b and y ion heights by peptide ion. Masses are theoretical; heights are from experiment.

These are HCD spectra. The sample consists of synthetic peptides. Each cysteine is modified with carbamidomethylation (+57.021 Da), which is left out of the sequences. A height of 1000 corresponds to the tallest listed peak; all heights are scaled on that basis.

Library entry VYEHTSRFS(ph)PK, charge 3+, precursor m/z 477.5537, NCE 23
666.2927 | 1000 = y10++
584.7610 | 450 = y9++
263.1390 | 220 = b2+
520.2397 | 140 = y8++
244.1656 | 90 = y2+
392.1816 | 40 = b3+
147.1128 | 30 = y1+
529.2405 | 30 = b4+
451.7102 | 20 = y7++
594.2477 | 20 = b9++

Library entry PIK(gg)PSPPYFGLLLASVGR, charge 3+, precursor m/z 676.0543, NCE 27
602.3621 | 1000 = y6+
489.2780 | 870 = y5+
656.3585 | 640 = b11++
715.4461 | 620 = y7+
599.8164 | 430 = b10++
885.5516 | 420 = y9+
418.2408 | 390 = y4+
712.9005 | 300 = b12++
695.3981 | 200 = y13++
453.2820 | 190 = b3+
994.5356 | 190 = b8+
1032.6200 | 170 = y10+
571.3057 | 150 = b9++
416.2398 | 140 = b7++
1198.6255 | 140 = b10+
637.3668 | 130 = b5+
331.2088 | 120 = y3+
367.7134 | 120 = b6++
497.7715 | 120 = b8++
1311.7096 | 120 = b11+
734.4196 | 90 = b6+
211.1441 | 80 = b2+
804.9611 | 80 = b14++
828.5302 | 80 = y8+
908.5094 | 80 = y16++
769.4425 | 70 = b13++
175.1190 | 60 = y1+
848.4771 | 60 = b15++
232.1404 | 50 = y2+

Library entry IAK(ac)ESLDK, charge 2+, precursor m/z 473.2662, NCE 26
832.4411 | 1000 = y7+
761.4039 | 820 = y6+
591.2985 | 300 = y5+
185.1284 | 280 = b2+
381.2056 | 230 = y6++
416.7242 | 210 = y7++
355.2340 | 150 = b3+
462.2558 | 140 = y4+
147.1128 | 130 = y1+
262.1397 | 70 = y2+
484.2766 | 30 = b4+
375.2238 | 20 = y3+
571.3086 | 20 = b5+

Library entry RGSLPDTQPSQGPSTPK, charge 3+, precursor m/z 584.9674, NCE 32
898.4629 | 1000 = y9+
414.2459 | 720 = b4+
626.3256 | 660 = b6+
855.4319 | 460 = b8+
449.7351 | 410 = y9++
586.3195 | 230 = y6+
727.3734 | 230 = b7+
244.1656 | 190 = y2+
801.4101 | 180 = y8+
364.1903 | 150 = b7++
714.3781 | 110 = y7+
529.2980 | 80 = y5+
256.1530 | 30 = b5++
301.1619 | 30 = b3+
345.2133 | 30 = y3+
147.1128 | 20 = y1+
313.6665 | 20 = b6++
428.2196 | 20 = b8++
265.1526 | 10 = y5++
511.2987 | 10 = b5+

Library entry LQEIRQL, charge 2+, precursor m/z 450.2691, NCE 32
658.3882 | 1000 = y5+
529.3456 | 400 = y4+
786.4468 | 350 = y6+
384.7218 | 220 = b6++
242.1499 | 180 = b2+
132.1019 | 130 = y1+
416.2616 | 130 = y3+
640.3777 | 110 = b5+
768.4363 | 60 = b6+
371.1925 | 40 = b3+
393.7271 | 30 = y6++

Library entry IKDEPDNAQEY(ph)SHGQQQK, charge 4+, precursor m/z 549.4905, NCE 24
592.7402 | 1000 = y9++
656.7695 | 460 = y10++
570.5687 | 430 = y14+++
528.2189 | 420 = y8++
692.2769 | 410 = b11++
442.2114 | 390 = b8++
812.3785 | 260 = b7+
406.6929 | 250 = b7++
461.8611 | 190 = y11+++
486.2558 | 190 = b4+
698.3356 | 110 = b6+
438.1821 | 100 = y10+++
506.2407 | 90 = b9++
749.3096 | 90 = y12++
883.4156 | 90 = b8+
147.1128 | 70 = y1+
349.6714 | 70 = b6++
694.6235 | 70 = y17+++
242.1863 | 50 = b2+

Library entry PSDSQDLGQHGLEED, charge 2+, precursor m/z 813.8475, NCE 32
300.1190 | 1000 = b3+
699.2944 | 915 = y6+
630.2366 | 681 = b6+
561.7441 | 660 = b11++
682.8075 | 617 = b13++
884.3745 | 596 = y8+
997.4585 | 575 = y9+
1112.4855 | 553 = y10+
185.0921 | 511 = b2+
562.2355 | 489 = y5+
387.1510 | 468 = b4+
1529.6350 | 468 = y14+
1442.6030 | 404 = y13+
1327.5760 | 362 = y12+
515.2096 | 298 = b5+
618.2862 | 298 = b12++
747.3288 | 298 = b14++
928.4007 | 298 = b9+
1235.5651 | 255 = b12+
134.0448 | 234 = y1+
1122.4811 | 234 = b11+
263.0874 | 213 = y2+

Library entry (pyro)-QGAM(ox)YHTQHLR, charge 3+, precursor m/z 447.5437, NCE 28
477.7488 | 1000 = y7++
396.2172 | 770 = y6++
425.2619 | 480 = y3+
551.2665 | 430 = y8++
654.3682 | 410 = y5+
387.1333 | 320 = b4+
327.6877 | 260 = y5++
288.2030 | 220 = y2+
553.3205 | 190 = y4+
175.1190 | 180 = y1+
586.7851 | 130 = y9++
169.0608 | 120 = b2+
213.1346 | 120 = y3++
615.2958 | 60 = y10++
791.4271 | 50 = y6+
240.0979 | 40 = b3+
277.1639 | 30 = y4++
687.2555 | 30 = b6+
788.3032 | 20 = b7+
916.3618 | 20 = b8+
954.4904 | 20 = y7+
394.6552 | 10 = b7++
527.2140 | 10 = b9++
550.1966 | 10 = b5+

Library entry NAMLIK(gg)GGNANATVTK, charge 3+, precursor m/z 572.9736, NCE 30
932.4796 | 1000 = y10+
587.8124 | 910 = y11++
644.3544 | 810 = y12++
186.0873 | 450 = b2+
317.1278 | 420 = b3+
700.8964 | 330 = y13++
147.1128 | 280 = y1+
766.4167 | 280 = y14++
248.1605 | 260 = y2+
633.3566 | 240 = y6+
704.3937 | 210 = y7+
1174.6174 | 200 = y11+
448.2766 | 150 = y4+
875.4581 | 150 = y9+
347.2289 | 120 = y3+
430.2119 | 120 = b4+
519.3137 | 100 = y5+
818.4366 | 90 = y8+
507.2635 | 50 = b9++
1287.7015 | 50 = y12+